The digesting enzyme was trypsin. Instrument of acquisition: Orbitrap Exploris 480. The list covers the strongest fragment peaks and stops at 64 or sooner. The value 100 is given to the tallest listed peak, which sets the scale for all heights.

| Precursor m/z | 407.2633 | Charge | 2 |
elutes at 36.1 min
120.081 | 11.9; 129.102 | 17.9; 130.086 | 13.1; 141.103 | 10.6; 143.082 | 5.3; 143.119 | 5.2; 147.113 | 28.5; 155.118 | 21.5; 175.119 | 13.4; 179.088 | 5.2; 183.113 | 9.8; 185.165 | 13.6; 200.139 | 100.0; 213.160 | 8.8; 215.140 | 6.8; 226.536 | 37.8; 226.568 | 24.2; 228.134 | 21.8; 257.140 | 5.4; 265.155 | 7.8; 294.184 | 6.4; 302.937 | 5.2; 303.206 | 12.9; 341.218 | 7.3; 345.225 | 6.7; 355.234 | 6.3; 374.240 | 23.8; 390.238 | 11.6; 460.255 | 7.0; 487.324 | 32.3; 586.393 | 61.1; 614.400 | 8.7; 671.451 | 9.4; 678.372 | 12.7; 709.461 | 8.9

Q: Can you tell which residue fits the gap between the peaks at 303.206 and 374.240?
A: The match is alanine (A): gap 71.034, residue mass 71.037.

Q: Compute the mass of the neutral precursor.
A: 812.512 Da, calculated as (m/z − 1.00728) × 2.

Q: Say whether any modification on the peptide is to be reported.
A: None to report.

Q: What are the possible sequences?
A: NIVLAGVK
Confidence: 98%

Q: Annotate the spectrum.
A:
y1-H2O	129.102
y1-NH3	130.086
y1	147.113
internal IV-CO	185.165
a2	200.139
internal IV	213.160
b2	228.134
y3	303.206
internal VLAG	341.218
y4	374.240
y5	487.324
y6	586.393

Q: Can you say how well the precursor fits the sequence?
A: Calc. m/z 407.2633, error +0.1 ppm.